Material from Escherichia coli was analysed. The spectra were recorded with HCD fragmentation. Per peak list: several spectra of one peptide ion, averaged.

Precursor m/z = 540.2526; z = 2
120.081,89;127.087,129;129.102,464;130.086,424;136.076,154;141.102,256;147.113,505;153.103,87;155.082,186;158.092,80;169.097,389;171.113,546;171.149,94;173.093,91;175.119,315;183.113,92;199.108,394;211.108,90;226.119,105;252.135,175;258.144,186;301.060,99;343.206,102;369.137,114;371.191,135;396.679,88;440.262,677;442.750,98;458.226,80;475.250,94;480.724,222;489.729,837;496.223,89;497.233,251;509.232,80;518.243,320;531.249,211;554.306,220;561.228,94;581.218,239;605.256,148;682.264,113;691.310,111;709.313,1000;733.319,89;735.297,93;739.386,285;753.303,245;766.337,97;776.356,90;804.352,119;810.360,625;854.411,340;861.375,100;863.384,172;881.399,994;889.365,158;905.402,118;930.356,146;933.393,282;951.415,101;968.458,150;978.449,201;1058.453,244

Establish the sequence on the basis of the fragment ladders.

Neutral mass 1078.491 Da (precursor m/z 540.2526, 2+).

The y ions, taken from the C-terminus, build up from water plus a proton (19.018):
y1 147.113: +128.095 = K
y(n) 475.250: +328.137 = unidentified residues
y(n) 709.313: +234.063 = a gap that could be C + M, or M(+15.99) + S
y(n) 810.360: +101.047 = T
y(n) 881.399: +71.039 = A
y(n) 978.449: +97.050 = P
From the last y ion up to MH+: 101.05 = T

Here is the b series, read from the N-terminus and starting from a proton (1.007):
b2 199.108: +198.101 = a gap that could be P + T
b4 371.191: +172.083 = a gap that could be A + T
b6 605.256: +234.065 = a gap that could be C + M, or M(+15.99) + S
b7 733.319: +128.063 = Q
b8 804.352: +71.033 = A
b9 933.393: +129.041 = E
Difference between MH+ less water and the last b ion: 128.09 = K

The steps fix TPAT[gap 234.065]QAEK, where a mass stands for residues that they leave open.

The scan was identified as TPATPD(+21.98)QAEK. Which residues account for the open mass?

PD(+21.98) accounts for the 234.065 gap (calc. 234.062).
Calculated mass 1078.491 Da; observed 1078.491 Da.

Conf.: secure, 99%
Peak labels: 147.113 (y1+), 475.250 (y4+), 709.313 (y6+), 810.360 (y7+), 881.399 (y8+), 978.449 (y9+), 489.729 (y9++), 199.108 (b2+), 371.191 (b4+), 605.256 (b6+), 733.319 (b7+), 804.352 (b8+), 933.393 (b9+), 129.102 (y1-H2O+), 130.086 (y1-NH3+), 258.144 (y2-H2O+), 458.226 (y4-NH3+), 396.679 (y7-H2O++), 863.384 (y8-H2O+), 480.724 (y9-H2O++), 252.135 (b3-H2O+), 171.113 (a2+), 776.356 (a8+), 905.402 (a9+), 531.249 (prec-H2O++), 141.102 (internal-PA-CO), 155.082 (internal-AT-H2O), 169.097 (internal-PA), 173.093 (internal-AT)